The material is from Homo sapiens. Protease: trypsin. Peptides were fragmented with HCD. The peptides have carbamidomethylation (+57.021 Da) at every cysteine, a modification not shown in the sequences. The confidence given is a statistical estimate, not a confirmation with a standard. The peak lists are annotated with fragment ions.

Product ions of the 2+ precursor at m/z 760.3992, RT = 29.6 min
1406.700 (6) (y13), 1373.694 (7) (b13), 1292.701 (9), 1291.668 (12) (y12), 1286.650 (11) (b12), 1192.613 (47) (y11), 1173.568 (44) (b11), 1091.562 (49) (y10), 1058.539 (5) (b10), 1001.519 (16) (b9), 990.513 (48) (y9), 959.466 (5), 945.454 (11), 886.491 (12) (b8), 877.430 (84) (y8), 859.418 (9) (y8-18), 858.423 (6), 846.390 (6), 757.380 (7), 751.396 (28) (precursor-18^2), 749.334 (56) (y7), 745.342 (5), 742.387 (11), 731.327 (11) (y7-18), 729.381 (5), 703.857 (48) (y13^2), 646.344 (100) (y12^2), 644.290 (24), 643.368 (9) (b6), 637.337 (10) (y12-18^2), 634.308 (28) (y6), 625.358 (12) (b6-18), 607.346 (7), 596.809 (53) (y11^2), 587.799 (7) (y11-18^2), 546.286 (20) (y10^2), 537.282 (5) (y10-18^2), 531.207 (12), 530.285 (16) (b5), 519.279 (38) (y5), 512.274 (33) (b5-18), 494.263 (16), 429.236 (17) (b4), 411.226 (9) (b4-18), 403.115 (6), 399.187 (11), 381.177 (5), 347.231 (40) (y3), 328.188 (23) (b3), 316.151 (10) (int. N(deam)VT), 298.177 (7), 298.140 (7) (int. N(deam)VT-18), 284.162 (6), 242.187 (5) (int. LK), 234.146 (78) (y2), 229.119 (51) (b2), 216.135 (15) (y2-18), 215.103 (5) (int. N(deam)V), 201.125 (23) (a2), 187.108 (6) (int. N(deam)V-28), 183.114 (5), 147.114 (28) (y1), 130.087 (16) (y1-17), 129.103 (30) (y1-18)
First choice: IN(deam)VTTLKDDGDISK - firm
Mods: deamidation on N2; Formula: C64H110N16O26; Monoisotopic mass: 1518.7777 Da; Precursor mass error: +4.0 ppm; Share of listed intensity explained: 88%; Bond coverage: 13 of 13; Source protein: Glycoprotein integral membrane protein 1 (GINM1, Q9NU53); Position in protein: 45-58